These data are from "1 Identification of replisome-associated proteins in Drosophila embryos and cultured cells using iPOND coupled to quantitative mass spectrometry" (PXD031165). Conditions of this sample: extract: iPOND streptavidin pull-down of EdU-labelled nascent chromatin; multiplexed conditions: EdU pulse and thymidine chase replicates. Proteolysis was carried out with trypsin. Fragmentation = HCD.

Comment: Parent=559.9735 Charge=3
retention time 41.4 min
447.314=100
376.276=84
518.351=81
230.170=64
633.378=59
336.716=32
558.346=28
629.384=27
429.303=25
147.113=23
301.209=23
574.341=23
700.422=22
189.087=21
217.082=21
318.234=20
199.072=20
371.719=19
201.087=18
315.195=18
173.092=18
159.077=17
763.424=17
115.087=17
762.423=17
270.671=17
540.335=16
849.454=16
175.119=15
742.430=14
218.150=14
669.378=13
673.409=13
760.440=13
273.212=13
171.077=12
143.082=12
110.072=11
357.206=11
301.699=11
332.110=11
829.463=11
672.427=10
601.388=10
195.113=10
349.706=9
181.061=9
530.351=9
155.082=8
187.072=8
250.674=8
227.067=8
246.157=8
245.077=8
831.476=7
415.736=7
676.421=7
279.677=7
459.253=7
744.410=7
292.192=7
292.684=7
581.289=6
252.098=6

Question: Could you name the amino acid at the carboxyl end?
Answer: Lysine, i.e. K.

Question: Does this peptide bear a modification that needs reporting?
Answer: Yes; a TMT 6/10/11-plex tag on K2 and a TMT 6/10/11-plex tag on K12.

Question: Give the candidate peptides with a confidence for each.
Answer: AK(tmt)EAAESEDAAK(tmt)
Estimated probability: 99%
Next best: none found

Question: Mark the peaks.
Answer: y1 +K(tmt) at 376.276, y2 +A at 447.314, y3 +A at 518.351, y4 +D at 633.378, y5 +E at 762.423, y6 +S at 849.454, b2 +AK(tmt) at 429.303, b3 +E at 558.346, b3++ at 279.677, b4 +A at 629.384, b4++ at 315.195, b5 +A at 700.422, b6 +E at 829.463, y5-H2O at 744.410, b3-H2O at 540.335, b3-H2O++ at 270.671, a3 at 530.351, a4 at 601.388, a5 at 672.427, int. AA-CO at 115.087, int. AA at 143.082, int. DA-CO at 159.077, int. EA-CO at 173.092, int. DA at 187.072, int. ES-CO at 189.087, int. ES-H2O at 199.072, int. EA at 201.087, int. ES at 217.082, int. ED-H2O at 227.067, int. ED at 245.077, int. SED at 332.110, whole tag at 230.170

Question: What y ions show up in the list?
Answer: y1, y2, y3, y4, y5 and y6.

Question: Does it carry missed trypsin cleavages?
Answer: Yes; the enzyme missed 1, after K2.

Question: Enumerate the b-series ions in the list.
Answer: b2, b3, b4, b5 and b6.

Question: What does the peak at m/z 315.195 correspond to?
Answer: The annotation at m/z 315.195 is b4++, which stands for the first 4 residues (AKEA), charge 2+.